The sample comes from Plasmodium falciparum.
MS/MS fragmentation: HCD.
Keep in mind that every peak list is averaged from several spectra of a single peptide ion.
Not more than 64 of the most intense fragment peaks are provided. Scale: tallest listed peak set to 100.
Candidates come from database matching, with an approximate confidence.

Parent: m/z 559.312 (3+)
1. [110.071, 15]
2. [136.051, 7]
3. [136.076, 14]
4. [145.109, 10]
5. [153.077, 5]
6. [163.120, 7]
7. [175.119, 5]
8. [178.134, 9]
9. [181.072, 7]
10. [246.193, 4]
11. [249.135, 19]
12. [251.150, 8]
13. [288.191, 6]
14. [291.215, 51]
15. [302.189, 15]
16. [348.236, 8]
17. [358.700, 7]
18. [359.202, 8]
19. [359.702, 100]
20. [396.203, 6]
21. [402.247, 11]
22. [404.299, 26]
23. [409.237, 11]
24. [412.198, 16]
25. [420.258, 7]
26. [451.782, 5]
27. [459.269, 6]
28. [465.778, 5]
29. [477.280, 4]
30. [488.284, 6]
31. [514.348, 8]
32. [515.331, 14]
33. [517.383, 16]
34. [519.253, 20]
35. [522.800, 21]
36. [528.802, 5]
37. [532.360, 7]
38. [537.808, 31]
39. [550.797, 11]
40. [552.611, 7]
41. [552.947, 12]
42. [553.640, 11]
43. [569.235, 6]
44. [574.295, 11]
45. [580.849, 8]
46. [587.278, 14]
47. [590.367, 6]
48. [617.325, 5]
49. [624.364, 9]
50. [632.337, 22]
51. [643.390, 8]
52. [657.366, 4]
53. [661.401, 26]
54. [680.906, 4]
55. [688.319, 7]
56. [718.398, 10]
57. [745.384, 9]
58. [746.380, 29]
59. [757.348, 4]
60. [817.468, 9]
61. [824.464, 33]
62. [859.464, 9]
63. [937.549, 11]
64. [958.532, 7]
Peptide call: [iTRAQ4plex]-GK[iTRAQ4plex]EDVINLTNER (confident, 99%)
PTMs: an iTRAQ 4-plex tag on the N-terminus and an iTRAQ 4-plex tag on K2
Molecular formula: C65[13C]6H122N20[15N]2O24
Cleavages seen: 7 of 11
What each peak is: 175.119 y1, 519.253 y4, 632.337 y5, 746.380 y6, 859.464 y7, 958.532 y8, 302.189 b3++, 718.398 b4, 359.702 b4++, 817.468 b5, 409.237 b5++, 465.778 b6++, 522.800 b7++, 553.640 precursor-NH3+++, 145.109 cleaved tag